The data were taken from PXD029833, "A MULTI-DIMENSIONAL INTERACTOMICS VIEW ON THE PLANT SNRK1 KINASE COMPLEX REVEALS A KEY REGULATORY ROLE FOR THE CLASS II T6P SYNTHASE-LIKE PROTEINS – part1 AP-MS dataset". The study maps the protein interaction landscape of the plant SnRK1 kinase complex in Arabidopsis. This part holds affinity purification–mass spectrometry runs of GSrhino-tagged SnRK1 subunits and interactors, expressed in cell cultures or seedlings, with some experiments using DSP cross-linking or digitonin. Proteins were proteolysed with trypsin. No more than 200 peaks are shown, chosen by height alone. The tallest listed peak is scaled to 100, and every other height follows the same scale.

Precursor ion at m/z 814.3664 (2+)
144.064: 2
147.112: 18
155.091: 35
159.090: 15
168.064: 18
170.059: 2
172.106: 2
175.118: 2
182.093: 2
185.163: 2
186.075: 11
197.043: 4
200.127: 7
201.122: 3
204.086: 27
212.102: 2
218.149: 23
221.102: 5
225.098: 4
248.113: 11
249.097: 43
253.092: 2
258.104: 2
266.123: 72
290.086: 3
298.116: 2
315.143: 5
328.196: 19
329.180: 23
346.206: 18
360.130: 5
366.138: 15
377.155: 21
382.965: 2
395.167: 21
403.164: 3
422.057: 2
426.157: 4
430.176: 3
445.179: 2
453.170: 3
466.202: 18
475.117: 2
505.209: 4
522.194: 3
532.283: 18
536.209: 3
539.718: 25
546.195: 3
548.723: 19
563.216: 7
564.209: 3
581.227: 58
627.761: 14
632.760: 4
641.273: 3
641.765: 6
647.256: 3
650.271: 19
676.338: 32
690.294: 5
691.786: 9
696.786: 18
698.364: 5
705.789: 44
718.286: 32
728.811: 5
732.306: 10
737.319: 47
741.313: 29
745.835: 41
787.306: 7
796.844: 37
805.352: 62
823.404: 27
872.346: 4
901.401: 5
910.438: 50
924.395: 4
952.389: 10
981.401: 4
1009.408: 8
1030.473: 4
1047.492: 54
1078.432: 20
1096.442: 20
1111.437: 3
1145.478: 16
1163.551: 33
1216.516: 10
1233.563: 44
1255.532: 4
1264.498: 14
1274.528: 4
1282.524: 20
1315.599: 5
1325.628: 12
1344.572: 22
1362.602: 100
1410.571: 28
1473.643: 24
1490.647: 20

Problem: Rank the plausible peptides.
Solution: HQEADHSFGSWQAK
Match confidence: very strong

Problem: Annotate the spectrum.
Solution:
ion	m/z
y1	147.112
imm(W)	159.090
y2-NH3	201.122
y2	218.149
internal HS	225.098
b2-H2O	248.113
b2-NH3	249.097
internal DH	253.092
b2	266.123
internal WQ	315.143
y3-H2O	328.196
y3-NH3	329.180
y3	346.206
b3-H2O	377.155
b3	395.167
b7++	403.164
internal EADH	453.170
b4	466.202
b9++	505.209
y4	532.283
b10-H2O++	539.718
b10++	548.723
b5-H2O	563.216
b5-NH3	564.209
b5	581.227
b11-H2O++	632.760
b11++	641.765
y6	676.338
a6	690.294
b12-H2O++	696.786
b12++	705.789
b6	718.286
b13-H2O++	732.306
y13-NH3++	737.319
b13++	741.313
y13++	745.835
b7-H2O	787.306
p-H2O++	805.352
y7	823.404
y8	910.438
a8	924.395
b8	952.389
b9	1009.408
y9-NH3	1030.473
y9	1047.492
b10-H2O	1078.432
b10	1096.442
y10-NH3	1145.478
y11-NH3	1216.516
y11	1233.563
b11-H2O	1264.498
b11	1282.524
y12-H2O	1344.572
y12	1362.602
b12	1410.571
y13-NH3	1473.643
y13	1490.647